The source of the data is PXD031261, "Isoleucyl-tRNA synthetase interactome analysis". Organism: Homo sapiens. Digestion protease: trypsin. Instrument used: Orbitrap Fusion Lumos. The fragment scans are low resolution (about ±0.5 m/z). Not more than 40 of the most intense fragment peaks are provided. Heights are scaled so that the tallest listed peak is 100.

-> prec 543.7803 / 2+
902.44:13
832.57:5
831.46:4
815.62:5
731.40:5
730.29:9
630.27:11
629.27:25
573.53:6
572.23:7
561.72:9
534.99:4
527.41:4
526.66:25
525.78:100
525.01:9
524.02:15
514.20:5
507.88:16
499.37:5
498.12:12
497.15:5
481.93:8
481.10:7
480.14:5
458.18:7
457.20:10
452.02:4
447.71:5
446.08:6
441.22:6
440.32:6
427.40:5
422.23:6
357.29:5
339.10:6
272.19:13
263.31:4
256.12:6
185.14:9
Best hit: IAATTGN[Deamidated]GQPR [99%]
Monoisotopic mass: 1085.5465 Da
Precursor mass error: -0.4 ppm
Matched intensity: 32%
Cleavages seen: 7 of 10
Source protein: Isoform 1A of Mitogen-activated protein kinase kinase kinase 7 (MAP3K7, O43318-2)
Observed mass: 1085.546 Da
Residues whose order the peaks leave open: I1-A2, G8-Q9, P10-R11
Annotation:
  185.14 b2
  256.12 b3
  272.19 y2
  339.10 b4-H2O
  357.29 b4
  441.22 b5-NH3
  457.20 y4
  458.18 b5
  497.15 b6-H2O
  572.23 y5
  629.27 y6
  730.29 y7
  731.40 y7 iso1
  831.46 y8
  902.44 y9